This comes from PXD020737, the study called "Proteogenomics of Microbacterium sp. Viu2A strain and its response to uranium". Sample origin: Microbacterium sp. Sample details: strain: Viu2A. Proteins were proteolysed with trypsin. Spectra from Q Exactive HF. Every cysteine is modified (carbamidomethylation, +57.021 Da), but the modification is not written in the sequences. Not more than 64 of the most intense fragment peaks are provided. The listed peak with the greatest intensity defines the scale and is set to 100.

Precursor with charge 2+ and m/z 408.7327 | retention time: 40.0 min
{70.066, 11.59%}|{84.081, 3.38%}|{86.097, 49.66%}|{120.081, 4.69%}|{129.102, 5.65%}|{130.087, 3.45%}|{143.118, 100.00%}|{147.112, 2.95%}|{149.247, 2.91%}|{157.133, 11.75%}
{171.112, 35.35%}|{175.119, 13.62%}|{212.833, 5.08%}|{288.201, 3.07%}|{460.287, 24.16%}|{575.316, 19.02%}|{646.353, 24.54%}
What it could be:
#1 GLADTALR [0.99]
Calculated mass: 815.4501 Da
Precursor mass error: +0.9 ppm
Explained intensity: 84%
Bond coverage: 5 of 7
Precursor neutral mass: 815.451 Da
Marked peaks: 143.118 -> a2; 86.097 -> imm L/I; 171.112 -> b2; 646.353 -> y6; 460.287 -> y4; 575.316 -> y5; 175.119 -> y1; 288.201 -> y2